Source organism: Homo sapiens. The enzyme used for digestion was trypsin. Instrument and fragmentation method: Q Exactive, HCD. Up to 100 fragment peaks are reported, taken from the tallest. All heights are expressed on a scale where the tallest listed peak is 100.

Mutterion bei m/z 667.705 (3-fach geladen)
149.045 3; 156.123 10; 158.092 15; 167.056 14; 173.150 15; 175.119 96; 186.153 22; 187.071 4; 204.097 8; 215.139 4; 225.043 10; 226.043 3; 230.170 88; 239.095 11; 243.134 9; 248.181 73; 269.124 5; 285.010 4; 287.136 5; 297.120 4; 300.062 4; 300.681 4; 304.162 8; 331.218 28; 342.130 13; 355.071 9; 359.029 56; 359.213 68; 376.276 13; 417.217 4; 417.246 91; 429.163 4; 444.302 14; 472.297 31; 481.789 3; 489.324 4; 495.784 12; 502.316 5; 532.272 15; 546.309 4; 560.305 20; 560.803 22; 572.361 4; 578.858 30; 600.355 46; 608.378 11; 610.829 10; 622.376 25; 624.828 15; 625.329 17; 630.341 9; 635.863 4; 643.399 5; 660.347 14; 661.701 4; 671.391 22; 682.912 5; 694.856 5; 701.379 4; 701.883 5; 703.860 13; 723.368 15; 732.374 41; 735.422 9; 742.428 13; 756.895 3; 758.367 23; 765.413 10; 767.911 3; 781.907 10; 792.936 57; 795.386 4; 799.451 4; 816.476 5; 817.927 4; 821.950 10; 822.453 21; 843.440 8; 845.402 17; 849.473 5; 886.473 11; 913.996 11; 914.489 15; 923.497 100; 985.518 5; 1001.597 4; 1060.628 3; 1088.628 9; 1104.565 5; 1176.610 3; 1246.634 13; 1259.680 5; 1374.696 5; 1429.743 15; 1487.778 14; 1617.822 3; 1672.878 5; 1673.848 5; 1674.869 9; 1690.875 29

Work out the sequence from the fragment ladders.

With m/z 667.705 and charge 3+, the precursor has a neutral mass of 2000.093 Da.

y ladder (C-terminus first), start = water + proton (19.018):
y1 175.119: +156.101 = R
y2 304.162: +129.043 = E
y3 417.246: +113.084 = L/I
y4 532.272: +115.026 = D
y6 758.367: +226.095 = tentatively E + P, order unknown
y7 845.402: +87.035 = S
y9 1259.680: +414.278 = tentatively G + K(+229.16), order unknown
Last y ion to whole peptide (MH+): 741.42 = a stretch that the mass alone does not identify

b ions read from the N-terminal end; the starting point is a proton (1.007):
b1 359.213: +358.206 = E with the terminal +229.16
b2 472.297: +113.084 = L/I
b3 600.355: +128.058 = Q
b4 671.391: +71.036 = A
b5 742.428: +71.037 = A
b6 799.451: +57.023 = G

Given the precursor mass, the b ion at 799.451 and the y ion at 845.402 break bonds that are 357.25 apart: K(+229.16)

Together the steps give (tmt)-ELQAAGK(tmt)S{226.095}DLER, with each open stretch written as its mass. L is written for L/I.

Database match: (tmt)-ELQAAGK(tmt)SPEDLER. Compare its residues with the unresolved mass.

The gap of 226.095 is PE, calculated 226.095.
The peptide's calculated mass is 2000.094 Da.

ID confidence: 99%
Assignments:
mz,ion
158.092,y1-17
175.119,y1
215.139,internal LE-28
230.170,tag ion
243.134,internal LE
287.136,y2-17
304.162,y2
331.218,a1
342.130,internal PED
359.213,b1
417.246,y3
429.163,internal SPED
444.302,a2
472.297,b2
502.316,internal GK(tmt)S
532.272,y4
572.361,a3
578.858,b7^2
600.355,b3
622.376,b8^2
630.341,y9^2
643.399,a4
661.701,p-18^3
671.391,b4
701.379,y11^2
701.883,y11^2 13C
735.422,b10^2
742.428,b5
756.895,y12-17^2
758.367,y6
765.413,y12^2
792.936,b11^2
799.451,b6
821.950,y13^2
845.402,y7
849.473,b12^2
913.996,b13^2
914.489,b13^2 13C
1259.680,y9